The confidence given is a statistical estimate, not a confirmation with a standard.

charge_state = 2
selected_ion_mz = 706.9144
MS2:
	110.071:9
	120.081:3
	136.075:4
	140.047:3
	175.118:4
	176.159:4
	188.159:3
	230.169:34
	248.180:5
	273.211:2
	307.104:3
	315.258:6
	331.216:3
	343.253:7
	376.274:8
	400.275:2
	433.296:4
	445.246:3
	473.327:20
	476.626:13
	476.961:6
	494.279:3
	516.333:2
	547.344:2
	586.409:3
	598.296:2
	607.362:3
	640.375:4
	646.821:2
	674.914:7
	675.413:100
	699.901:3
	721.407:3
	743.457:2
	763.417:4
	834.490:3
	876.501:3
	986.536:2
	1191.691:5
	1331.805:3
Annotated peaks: 376.274 y1 +K(tmt); 473.327 y2 +P; 586.409 y3 +L; 343.253 b1 +(tmt)-L; 763.417 b5-CH4SO; 876.501 b6-CH4SO; 315.258 a1; 674.914 precursor-CH4SO++; 136.075 Y immonium; 230.169 intact tag
Proposed peptide: (tmt)-LM(ox)SSYLPK(tmt) 0.98
Modified residues: a TMT 6/10/11-plex tag on the N-terminus, oxidation on M2 and a TMT 6/10/11-plex tag on K8; Elemental formula: C59[13C]8H111N11[15N]2O17S; Theoretical neutral mass: 1411.8151 Da; Mass error: -0.6 ppm; Source protein: 26S proteasome non-ATPase regulatory subunit 1 (NEMVEDRAFT_v1g193603, A7SUA4); Position in protein: 432-439; Species: Nematostella vectensis; Observed mass: 1411.814 Da; Order taken from the database: M2-Y5

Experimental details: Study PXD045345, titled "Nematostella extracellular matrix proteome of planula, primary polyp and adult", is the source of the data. Derived from Nematostella vectensis. Sample details: material: decellularized mesoglea (extracellular matrix). For digestion, trypsin was used. Instrument used: Q Exactive.